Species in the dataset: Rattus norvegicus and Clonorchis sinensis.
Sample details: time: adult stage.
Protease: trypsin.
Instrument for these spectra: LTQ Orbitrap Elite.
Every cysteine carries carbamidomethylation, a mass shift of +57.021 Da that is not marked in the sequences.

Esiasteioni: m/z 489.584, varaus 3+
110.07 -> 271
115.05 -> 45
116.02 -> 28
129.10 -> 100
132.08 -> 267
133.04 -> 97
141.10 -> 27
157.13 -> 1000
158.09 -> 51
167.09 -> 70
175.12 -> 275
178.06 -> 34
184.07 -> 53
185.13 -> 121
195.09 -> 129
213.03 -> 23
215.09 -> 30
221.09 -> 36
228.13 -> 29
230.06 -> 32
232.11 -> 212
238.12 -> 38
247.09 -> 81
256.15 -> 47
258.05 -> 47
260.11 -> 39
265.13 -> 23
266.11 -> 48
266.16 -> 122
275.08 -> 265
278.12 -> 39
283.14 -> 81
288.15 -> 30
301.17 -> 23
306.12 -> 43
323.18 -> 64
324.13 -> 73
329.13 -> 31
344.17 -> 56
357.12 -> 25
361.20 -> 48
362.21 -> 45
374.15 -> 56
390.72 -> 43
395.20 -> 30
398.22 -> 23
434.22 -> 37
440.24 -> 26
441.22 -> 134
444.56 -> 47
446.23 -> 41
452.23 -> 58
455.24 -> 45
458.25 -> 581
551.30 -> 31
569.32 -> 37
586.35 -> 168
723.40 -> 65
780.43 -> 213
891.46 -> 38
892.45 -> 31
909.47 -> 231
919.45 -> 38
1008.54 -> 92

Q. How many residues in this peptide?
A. It has 12 residues.

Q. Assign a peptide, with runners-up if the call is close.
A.
1) AINCVEGHKPWR (confidence 99%)

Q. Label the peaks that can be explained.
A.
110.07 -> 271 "imm(H)"
115.05 -> 45 "?"
116.02 -> 28 "?"
129.10 -> 100 "?"
132.08 -> 267 "?"
133.04 -> 97 "imm(C(cam))"
141.10 -> 27 "?"
157.13 -> 1000 "a2"
158.09 -> 51 "y1-NH3"
167.09 -> 70 "GH-CO internal"
175.12 -> 275 "y1"
178.06 -> 34 "?"
184.07 -> 53 "?"
185.13 -> 121 "b2"
195.09 -> 129 "GH internal"
213.03 -> 23 "?"
215.09 -> 30 "?"
221.09 -> 36 "?"
228.13 -> 29 "IN internal"
230.06 -> 32 "?"
232.11 -> 212 "CV-CO internal"
238.12 -> 38 "?"
247.09 -> 81 "NC-CO internal"
256.15 -> 47 "?"
258.05 -> 47 "?"
260.11 -> 39 "CV internal"
265.13 -> 23 "?"
266.11 -> 48 "?"
266.16 -> 122 "HK internal"
275.08 -> 265 "NC internal"
278.12 -> 39 "?"
283.14 -> 81 "?"
288.15 -> 30 "?"
301.17 -> 23 "?"
306.12 -> 43 "EGH-H2O internal"
323.18 -> 64 "GHK internal"
324.13 -> 73 "EGH internal"
329.13 -> 31 "?"
344.17 -> 56 "y2-NH3"
357.12 -> 25 "?"
361.20 -> 48 "y2"
362.21 -> 45 "y5++"
374.15 -> 56 "NCV internal"
390.72 -> 43 "y6++"
395.20 -> 30 "?"
398.22 -> 23 "?"
434.22 -> 37 "?"
440.24 -> 26 "y3-H2O"
441.22 -> 134 "y3-NH3"
444.56 -> 47 "?"
446.23 -> 41 "y7-H2O++"
452.23 -> 58 "EGHK internal"
455.24 -> 45 "y7++"
458.25 -> 581 "y3"
551.30 -> 31 "?"
569.32 -> 37 "y4-NH3"
586.35 -> 168 "y4"
723.40 -> 65 "y5"
780.43 -> 213 "y6"
891.46 -> 38 "y7-H2O"
892.45 -> 31 "y7-NH3"
909.47 -> 231 "y7"
919.45 -> 38 "?"
1008.54 -> 92 "y8"

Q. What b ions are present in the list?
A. b2.

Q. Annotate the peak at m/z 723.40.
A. m/z 723.40 is identified as y5, representing the last 5 residues (HKPWR), charge 1+.

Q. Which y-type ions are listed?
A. y1, y2, y3, y4, y5, y6, y7 and y8.